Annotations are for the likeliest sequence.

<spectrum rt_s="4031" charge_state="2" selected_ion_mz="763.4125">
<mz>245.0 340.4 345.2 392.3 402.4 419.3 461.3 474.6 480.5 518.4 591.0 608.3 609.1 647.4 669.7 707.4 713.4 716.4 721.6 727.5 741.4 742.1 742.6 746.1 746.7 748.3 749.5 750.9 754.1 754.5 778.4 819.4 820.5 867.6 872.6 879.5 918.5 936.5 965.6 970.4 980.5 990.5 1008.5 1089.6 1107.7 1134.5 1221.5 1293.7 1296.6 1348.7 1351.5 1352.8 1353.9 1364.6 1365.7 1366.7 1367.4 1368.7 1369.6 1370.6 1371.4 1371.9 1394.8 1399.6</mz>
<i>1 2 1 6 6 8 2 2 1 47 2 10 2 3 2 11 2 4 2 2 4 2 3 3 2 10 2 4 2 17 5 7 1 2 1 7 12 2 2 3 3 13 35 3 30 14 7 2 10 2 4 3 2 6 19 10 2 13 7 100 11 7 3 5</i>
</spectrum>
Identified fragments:
b1	392.3
y3-NH3	402.4
y3	419.3
b2-H2O	461.3
y4	518.4
b3	608.3
b3 M+1	609.1
y5	647.4
b4	707.4
y6	748.3
precursor-H2O(2+)	754.5
b5	778.4
y7	819.4
y7 M+1	820.5
b6	879.5
y8	918.5
a7	980.5
b7-H2O	990.5
b7	1008.5
b8-H2O	1089.6
b8	1107.7
y10	1134.5
b10	1351.5
Suggested sequence: (+304.21)-SSEVATEVPFR
Confidence: secure, 99%
Mods: a TMTpro tag on the N-terminus
Elemental formula: C61[13C]7H109N15[15N]2O22
Theoretical neutral mass: 1524.8109 Da
Precursor error: -0.3 ppm
Bonds covered: 8 of 10
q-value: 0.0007
Source protein: S-arrestin (Sag, P20443)
Location: 345-355
Species: Mus musculus
Observed mass: 1524.810 Da
Order not shown by the fragments: S2-E3, P9-F10

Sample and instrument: Biological source: Mus musculus. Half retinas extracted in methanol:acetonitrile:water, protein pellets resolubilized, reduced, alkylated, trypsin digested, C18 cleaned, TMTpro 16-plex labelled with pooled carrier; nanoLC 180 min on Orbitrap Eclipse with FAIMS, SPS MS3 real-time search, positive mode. Sample details: material: retina; mixed conditions: nine mouse strains at 4, 12 and 18 months, both sexes, plus pooled carrier channel. Proteins were subjected to digestion with trypsin. Fragmentation: CID; instrument: Orbitrap Eclipse. MS2 resolution: low (0.5 m/z tolerance).